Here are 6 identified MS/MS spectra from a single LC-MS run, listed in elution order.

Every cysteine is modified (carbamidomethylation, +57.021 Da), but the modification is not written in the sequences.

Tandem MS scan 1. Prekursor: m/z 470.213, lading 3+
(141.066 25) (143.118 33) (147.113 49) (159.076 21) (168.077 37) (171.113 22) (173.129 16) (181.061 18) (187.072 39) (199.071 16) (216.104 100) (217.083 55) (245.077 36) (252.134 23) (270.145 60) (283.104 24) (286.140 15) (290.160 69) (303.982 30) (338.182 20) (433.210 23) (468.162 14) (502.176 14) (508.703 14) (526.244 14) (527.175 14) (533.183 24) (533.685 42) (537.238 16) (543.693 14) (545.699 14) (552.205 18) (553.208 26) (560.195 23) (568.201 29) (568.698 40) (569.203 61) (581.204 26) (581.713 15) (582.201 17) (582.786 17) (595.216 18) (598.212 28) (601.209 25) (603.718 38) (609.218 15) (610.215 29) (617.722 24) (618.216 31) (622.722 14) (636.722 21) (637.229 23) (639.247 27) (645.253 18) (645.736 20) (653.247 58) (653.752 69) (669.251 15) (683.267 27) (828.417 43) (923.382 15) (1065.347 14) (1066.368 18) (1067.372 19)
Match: DEIKQEEETCK
Match probability: 0.90
Taxon: Bos taurus
Residues the ladder does not order: D1-E2, Q5-E7, E8-C10
Peak annotations:
217.083  a2
147.113  y1
245.077  b2
582.786  y9^2
537.238  y4
923.382  y7
526.244  y8^2

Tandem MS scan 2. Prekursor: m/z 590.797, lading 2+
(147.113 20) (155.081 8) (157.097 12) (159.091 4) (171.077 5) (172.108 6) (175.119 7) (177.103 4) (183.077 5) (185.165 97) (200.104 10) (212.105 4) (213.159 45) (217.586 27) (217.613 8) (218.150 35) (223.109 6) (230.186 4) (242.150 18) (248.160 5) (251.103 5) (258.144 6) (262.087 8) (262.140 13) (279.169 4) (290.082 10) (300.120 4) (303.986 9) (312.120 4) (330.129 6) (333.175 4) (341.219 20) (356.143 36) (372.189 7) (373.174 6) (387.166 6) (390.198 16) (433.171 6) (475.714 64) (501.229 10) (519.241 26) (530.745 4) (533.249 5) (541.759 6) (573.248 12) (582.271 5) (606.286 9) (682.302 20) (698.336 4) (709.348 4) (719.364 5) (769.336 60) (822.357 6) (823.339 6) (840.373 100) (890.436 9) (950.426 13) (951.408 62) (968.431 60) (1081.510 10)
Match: VLQASYEQDK
Match probability: 0.99
Taxon: Bos taurus
Residues the ladder does not order: none
Peak annotations:
840.373  y7
185.165  a2
475.714  y8-H2O^2
951.408  y8-NH3
769.336  y6
968.431  y8
213.159  b2
519.241  y4
682.302  y5
341.219  b3
147.113  y1
242.150  int(LQ)
390.198  y3
262.140  y2
950.426  y8-H2O
501.229  y4-H2O
200.104  int(QA)
1081.510  y9
372.189  y3-H2O
223.109  int(SY-CO)
172.108  int(QA-CO)
822.357  y7-H2O
823.339  y7-NH3
373.174  y3-NH3
251.103  int(SY)

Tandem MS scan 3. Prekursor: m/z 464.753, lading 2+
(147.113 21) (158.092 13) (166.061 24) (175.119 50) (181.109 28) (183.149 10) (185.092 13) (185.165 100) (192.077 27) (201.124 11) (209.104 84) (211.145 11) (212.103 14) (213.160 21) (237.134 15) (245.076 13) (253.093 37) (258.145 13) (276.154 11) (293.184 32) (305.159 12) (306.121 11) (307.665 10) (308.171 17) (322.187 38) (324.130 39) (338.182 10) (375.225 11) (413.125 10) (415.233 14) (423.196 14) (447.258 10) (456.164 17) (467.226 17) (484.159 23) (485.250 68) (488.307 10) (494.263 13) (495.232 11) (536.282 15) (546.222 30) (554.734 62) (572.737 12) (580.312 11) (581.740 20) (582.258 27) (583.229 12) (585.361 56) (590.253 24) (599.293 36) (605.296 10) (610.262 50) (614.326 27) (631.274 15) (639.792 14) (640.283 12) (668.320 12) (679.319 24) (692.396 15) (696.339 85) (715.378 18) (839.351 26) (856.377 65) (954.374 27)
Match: EDVPLVEK
Match probability: 0.90
Residues the ladder does not order: E1-D2
Peak annotations:
585.361  y5
293.184  y5^2
147.113  y1
245.076  b2
258.145  y2-H2O
276.154  y2
375.225  y3
488.307  y4
Likely co-fragmented peptide: LVAHDCPNYFR (3+, m/z 464.56): y1 175.119, b2 213.160, y2 322.187, y3 485.250, b5 536.282, y4 599.293, y6 856.377

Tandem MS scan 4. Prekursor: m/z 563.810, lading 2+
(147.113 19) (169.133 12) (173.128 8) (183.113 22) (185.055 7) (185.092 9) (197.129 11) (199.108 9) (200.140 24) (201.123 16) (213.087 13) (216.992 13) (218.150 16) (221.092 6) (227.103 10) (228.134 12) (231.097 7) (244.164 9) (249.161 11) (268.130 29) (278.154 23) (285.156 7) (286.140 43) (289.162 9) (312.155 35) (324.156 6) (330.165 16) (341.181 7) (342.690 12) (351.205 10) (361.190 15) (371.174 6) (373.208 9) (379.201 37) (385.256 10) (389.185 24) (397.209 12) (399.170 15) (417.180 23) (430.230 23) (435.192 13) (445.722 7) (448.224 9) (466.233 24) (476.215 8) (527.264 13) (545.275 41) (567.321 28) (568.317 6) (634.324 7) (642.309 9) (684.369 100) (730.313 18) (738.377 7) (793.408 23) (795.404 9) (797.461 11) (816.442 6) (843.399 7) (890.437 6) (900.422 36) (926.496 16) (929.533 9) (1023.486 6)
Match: VTEIPSDLPR
Match probability: 0.90
Taxon: Bos taurus
Residues the ladder does not order: V1-T2, P5-D7, L8-R10
Peak annotations:
684.369  y6
312.155  b3-H2O
183.113  b2-H2O
926.496  y8
201.123  b2
330.165  b3
342.690  y6^2
385.256  y3
173.128  a2
285.156  y5-H2O^2

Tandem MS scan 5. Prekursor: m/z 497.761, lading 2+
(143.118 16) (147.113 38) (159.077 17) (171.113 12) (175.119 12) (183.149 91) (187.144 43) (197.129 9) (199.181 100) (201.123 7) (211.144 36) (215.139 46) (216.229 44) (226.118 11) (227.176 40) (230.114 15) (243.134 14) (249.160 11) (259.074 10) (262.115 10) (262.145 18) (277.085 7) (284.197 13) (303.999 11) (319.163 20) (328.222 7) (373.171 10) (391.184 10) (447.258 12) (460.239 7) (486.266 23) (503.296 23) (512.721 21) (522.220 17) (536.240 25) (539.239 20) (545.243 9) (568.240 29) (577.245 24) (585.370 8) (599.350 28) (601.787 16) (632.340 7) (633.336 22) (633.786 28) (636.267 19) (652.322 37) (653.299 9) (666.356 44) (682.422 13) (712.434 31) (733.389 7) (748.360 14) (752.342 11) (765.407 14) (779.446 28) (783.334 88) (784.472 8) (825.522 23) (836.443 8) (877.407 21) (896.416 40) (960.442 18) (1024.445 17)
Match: TGAILFCGR
Match probability: 0.90
Residues the ladder does not order: T1-G2, F6-G8
Peak annotations:
652.322  y5
539.239  y4
159.077  b2
230.114  b3
765.407  y6
175.119  y1
836.443  y7
Likely co-fragmented peptide: LLIEM[+15.9949]EDWKGDK (3+, m/z 498.25): y1 147.113, b2 227.176, y3 319.163, y4 447.258, y5 633.336, y6 748.360, y7 877.407, y8 1024.445

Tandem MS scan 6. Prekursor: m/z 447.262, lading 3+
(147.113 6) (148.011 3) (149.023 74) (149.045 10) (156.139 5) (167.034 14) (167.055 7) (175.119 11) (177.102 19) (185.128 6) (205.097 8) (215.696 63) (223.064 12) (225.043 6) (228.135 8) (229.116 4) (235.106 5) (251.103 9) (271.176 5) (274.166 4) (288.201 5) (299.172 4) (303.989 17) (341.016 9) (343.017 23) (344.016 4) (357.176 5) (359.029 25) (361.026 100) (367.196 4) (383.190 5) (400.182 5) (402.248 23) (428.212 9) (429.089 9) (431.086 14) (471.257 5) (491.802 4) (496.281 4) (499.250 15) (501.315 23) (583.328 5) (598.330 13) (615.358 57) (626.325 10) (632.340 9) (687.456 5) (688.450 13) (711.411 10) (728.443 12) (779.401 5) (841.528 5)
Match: AGVEAALLNVNLR
Match probability: 0.99
Taxon: Bos taurus
Residues the ladder does not order: A1-V3
Peak annotations:
615.358  y5
501.315  y4
402.248  y3
499.250  b6
598.330  y5-NH3
728.443  y6
175.119  y1
711.411  y6-NH3
428.212  b5
228.135  b3
841.528  y7
271.176  y2-NH3
357.176  b4
471.257  a6
288.201  y2

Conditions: The biological source of the sample is Bos taurus. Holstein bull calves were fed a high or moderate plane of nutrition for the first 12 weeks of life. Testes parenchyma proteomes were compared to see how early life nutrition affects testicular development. Enzyme used for proteolysis: trypsin. Acquisition: HCD on Q Exactive.